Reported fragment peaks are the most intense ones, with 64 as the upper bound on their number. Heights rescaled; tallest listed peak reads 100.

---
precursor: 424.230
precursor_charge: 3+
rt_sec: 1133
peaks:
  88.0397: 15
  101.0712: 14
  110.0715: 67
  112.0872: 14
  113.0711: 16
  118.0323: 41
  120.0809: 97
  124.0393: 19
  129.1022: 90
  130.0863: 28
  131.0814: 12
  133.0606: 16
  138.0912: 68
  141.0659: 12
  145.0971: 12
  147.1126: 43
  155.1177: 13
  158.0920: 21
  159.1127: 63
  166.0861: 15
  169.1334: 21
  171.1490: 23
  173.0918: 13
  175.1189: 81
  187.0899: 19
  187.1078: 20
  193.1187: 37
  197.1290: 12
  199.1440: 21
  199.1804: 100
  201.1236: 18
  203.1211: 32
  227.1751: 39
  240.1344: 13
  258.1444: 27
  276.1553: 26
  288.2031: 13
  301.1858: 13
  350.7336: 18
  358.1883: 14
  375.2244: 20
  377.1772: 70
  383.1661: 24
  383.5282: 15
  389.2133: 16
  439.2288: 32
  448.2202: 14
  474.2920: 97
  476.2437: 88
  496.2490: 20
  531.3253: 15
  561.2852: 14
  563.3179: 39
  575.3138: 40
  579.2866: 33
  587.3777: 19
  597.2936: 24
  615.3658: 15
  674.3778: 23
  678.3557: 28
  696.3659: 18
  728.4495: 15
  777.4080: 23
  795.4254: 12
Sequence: TSH(+57.02)ITVVVSDR
Confidence: 40%
Alternative assignments: (+57.02)-TSHITVVVSDR (prob. 30%); anything else (prob. 30%)
The fragments leave the site open.
Fragment annotation (top candidate): 175.1189 [y1 +R] | 377.1772 [y3 +SD] | 476.2437 [y4 +V] | 575.3138 [y5 +V] | 674.3778 [y6 +V] | 383.1661 [b3 +TSH(+57.02)] | 496.2490 [b4 +I] | 597.2936 [b5 +T] | 696.3659 [b6 +V] | 795.4254 [b7 +V] | 158.0920 [y1-NH3] | 579.2866 [b5-H2O] | 678.3557 [b6-H2O] | 389.2133 [b7-H2O^2+] | 88.0397 [imm. D] | 110.0715 [imm. H] | 112.0872 [imm. R-NH3]

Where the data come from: Recorded for this sample: method: data-dependent acquisition. The peptides come from proteins digested with trypsin. How were the ions fragmented? By HCD.